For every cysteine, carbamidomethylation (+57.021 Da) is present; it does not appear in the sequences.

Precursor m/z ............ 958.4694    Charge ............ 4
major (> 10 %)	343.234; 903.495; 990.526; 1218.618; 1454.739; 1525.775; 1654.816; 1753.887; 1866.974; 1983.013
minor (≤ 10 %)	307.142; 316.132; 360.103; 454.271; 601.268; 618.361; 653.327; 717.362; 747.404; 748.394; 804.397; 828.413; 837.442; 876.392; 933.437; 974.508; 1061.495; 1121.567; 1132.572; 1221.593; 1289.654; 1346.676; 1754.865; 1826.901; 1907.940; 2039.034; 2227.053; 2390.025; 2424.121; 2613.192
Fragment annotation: 316.132 -> internal-PMS, 343.234 -> y3, 360.103 -> internal-DED, 454.271 -> y4-NH3, 601.268 -> internal-PMSGVE, 618.361 -> y5, 717.362 -> y14++, 747.404 -> y6, 903.495 -> y8, 990.526 -> y9, 1121.567 -> y10, 1218.618 -> y11, 1289.654 -> y12, 1346.676 -> y13, 1826.901 -> b19
Candidates:
* ATPPSASNVAIHTGPPQAEVIDEDSGAPMSGVEFQPVK (90%)
PTMs: none; Elemental formula: C166H260N44O58S; Calculated mass: 3829.8469 Da; Matched intensity: 46%; Protein match: ATP-dependent DNA helicase II subunit 2 (SMACR_00164, A0A8S8ZHS4); Location: 257-294; Taxon: Sordaria macrospora; Stretches of unproven order: A1-E19, V20-D24, G31-V32, F34-Q35, P36-K38

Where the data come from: Sample organism: Sordaria macrospora. Sample details: strain: R19027 (wild type); genotype: wild type; genome: PRJNA391581; material: mycelium; time: 7 days; medium: BMM liquid medium; method: trypsin digestion, pH 8. The enzyme used for digestion was trypsin.